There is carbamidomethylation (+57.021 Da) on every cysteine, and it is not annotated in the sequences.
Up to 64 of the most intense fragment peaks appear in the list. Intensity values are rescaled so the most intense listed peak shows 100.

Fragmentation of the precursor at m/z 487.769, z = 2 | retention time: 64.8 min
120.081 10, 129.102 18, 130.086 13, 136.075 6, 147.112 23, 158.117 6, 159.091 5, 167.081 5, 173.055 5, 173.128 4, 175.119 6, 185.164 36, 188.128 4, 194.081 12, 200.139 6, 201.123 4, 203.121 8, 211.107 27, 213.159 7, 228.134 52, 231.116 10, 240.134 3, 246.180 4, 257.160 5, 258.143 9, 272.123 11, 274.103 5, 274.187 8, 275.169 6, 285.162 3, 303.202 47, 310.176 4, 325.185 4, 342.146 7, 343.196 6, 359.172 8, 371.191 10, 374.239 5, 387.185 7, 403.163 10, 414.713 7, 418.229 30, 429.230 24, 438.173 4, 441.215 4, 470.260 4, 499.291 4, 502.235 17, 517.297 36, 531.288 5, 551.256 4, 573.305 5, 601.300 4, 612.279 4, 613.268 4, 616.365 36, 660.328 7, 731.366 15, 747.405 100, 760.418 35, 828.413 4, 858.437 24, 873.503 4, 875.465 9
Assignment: VQMVVDGVK
Posterior probability: 99%
Close rivals: none found
Molecular formula: C42H75N11O13S
Theoretical neutral mass: 973.5267 Da
Matched intensity: 63%
Backbone bonds with an ion: 8 of 8
Protein: Creatine kinase B-type (CKB, P12277)
Position in protein: 350-358
Organism: Homo sapiens
Observed mass: 973.523 Da
Order taken from the database: none
Ions assigned: 747.405 = y7 | 228.134 = b2 | 303.202 = y3 | 616.365 = y6 | 517.297 = y5 | 418.229 = y4 | 211.107 = b2-NH3 | 858.437 = y8-NH3 | 429.230 = y8-H2O++ | 147.112 = y1 | 129.102 = y1-H2O | 130.086 = y1-NH3 | 272.123 = int(VDG) | 371.191 = int(VVDG) | 231.116 = int(MV) | 875.465 = y8 | 203.121 = int(MV-CO) | 359.172 = b3 | 342.146 = b3-NH3 | 200.139 = a2 | 173.055 = int(DG) | 441.215 = b4-NH3 | 499.291 = y5-H2O | 246.180 = y2

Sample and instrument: Sample species: Homo sapiens. Experimental condition: run type: fraction series; strain: HEK293; material: cells; dose: 250 µg peptide; fraction: 03. The method of fragmentation was HCD.